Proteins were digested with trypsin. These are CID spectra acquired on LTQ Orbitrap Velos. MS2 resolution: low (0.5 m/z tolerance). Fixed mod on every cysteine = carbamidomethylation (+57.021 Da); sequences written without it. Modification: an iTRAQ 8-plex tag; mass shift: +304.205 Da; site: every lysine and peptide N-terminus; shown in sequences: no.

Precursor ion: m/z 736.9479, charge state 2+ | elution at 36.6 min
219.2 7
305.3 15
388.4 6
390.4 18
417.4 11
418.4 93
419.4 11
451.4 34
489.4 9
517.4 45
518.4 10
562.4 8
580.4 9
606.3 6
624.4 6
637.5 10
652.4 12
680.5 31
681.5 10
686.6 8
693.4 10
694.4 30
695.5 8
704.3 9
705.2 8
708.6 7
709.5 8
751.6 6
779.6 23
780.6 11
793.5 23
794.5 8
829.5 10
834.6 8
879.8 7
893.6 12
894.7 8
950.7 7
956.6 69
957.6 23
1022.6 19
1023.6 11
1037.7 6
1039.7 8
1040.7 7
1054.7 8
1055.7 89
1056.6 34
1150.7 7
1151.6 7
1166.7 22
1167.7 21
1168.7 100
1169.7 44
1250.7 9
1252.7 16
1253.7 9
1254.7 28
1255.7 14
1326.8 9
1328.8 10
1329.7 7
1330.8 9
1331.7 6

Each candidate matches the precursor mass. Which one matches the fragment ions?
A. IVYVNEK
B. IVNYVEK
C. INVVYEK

Selected: A, IVYVNEK. Matched b and y ions by option: 12 for A, 9 for B and 6 for C.

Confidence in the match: 99%
Ion assignments:
388.4 → y4-H2O(2+)
390.4 → a1
418.4 → b1
419.4 → b1+i
451.4 → y1
489.4 → a2
517.4 → b2
518.4 → b2+i
562.4 → y2-H2O
580.4 → y2
652.4 → a3
680.5 → b3
681.5 → b3+i
694.4 → y3
695.5 → y3+i
751.6 → a4
779.6 → b4
780.6 → b4+i
793.5 → y4
794.5 → y4+i
893.6 → b5
894.7 → b5+i
956.6 → y5
957.6 → y5+i
1022.6 → b6
1023.6 → b6+i
1037.7 → y6-H2O
1055.7 → y6
1056.6 → y6+i